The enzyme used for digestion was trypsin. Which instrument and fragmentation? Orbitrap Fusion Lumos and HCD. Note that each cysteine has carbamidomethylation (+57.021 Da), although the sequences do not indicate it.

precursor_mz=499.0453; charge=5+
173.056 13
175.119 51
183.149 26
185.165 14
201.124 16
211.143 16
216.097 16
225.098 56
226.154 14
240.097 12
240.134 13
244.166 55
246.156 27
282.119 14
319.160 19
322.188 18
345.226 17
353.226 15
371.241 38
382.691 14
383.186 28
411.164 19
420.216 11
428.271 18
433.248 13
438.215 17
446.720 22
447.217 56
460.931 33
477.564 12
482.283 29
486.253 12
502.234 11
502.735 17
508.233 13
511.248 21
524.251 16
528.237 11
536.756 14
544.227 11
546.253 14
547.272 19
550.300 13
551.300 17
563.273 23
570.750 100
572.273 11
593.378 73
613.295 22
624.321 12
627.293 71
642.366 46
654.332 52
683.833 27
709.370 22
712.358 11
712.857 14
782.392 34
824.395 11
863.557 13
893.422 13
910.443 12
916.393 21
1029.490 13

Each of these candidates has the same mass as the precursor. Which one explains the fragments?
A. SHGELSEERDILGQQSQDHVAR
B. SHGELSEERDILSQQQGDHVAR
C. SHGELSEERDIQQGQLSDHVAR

Choice B (SHGELSEERDILSQQQGDHVAR).

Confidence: firm
Interpreted peaks: 173.056 is int GD, 175.119 is y1, 201.124 is int LS, 216.097 is int SQ, 225.098 is b2, 246.156 is y2, 282.119 is b3, 319.160 is y6-NH3++, 345.226 is y3, 382.691 is y7-H2O++, 383.186 is y7-NH3++, 411.164 is b4, 446.720 is y8-H2O++, 447.217 is y8-NH3++, 482.283 is y4, 511.248 is y9-NH3++, 524.251 is b5, 563.273 is y10++, 570.750 is b10++, 613.295 is b16+++, 627.293 is b11++, 654.332 is y6, 683.833 is b12++, 782.392 is y7, 893.422 is y8-NH3, 910.443 is y8